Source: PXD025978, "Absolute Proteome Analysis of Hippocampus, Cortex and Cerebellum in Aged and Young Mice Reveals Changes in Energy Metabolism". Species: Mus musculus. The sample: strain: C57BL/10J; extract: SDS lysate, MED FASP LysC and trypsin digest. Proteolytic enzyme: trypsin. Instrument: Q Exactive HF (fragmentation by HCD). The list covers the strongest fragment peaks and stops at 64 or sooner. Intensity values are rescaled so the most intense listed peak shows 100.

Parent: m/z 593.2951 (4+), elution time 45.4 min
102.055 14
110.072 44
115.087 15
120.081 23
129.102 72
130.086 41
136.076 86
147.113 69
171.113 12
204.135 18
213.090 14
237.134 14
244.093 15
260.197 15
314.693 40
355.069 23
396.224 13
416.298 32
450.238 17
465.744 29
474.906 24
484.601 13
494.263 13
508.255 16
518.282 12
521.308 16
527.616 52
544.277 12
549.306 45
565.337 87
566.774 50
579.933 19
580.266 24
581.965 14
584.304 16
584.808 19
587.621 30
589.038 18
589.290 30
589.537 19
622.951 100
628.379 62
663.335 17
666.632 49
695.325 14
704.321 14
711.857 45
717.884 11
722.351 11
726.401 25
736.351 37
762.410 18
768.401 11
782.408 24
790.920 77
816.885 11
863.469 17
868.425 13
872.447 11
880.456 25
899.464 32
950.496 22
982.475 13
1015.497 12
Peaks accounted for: Imm-E = 102.055, Imm-H = 110.072, y1-H2O = 129.102, y1-NH3 = 130.086, Imm-Y = 136.076, y1 = 147.113, y2 = 260.197, y7²⁺ = 450.238, b7²⁺ = 465.744, b9²⁺ = 566.774, b14³⁺ = 579.933, b14³⁺+i = 580.266, precursor-NH3⁴⁺ = 589.038, precursor-NH3⁴⁺+i = 589.290, precursor-NH3⁴⁺+2i = 589.537, b15³⁺ = 622.951, b16³⁺ = 666.632, b17³⁺ = 704.321, b12²⁺ = 736.351, y6 = 762.410, y7 = 899.464
Leading candidate: LRREPYDSDNPQHEEMLLK
Est. probability: 99%
Modified residues: none
Mass error: +3.3 ppm
Share of listed intensity explained: 44%
Cleavages seen: 9 of 18
From protein: ELMO domain-containing protein 1 (Elmod1, Q3V1U8)
Location: 122-140
Precursor neutral mass: 2369.151 Da
Stretches of unproven order: L1-D7, S8-D9, N10-Q12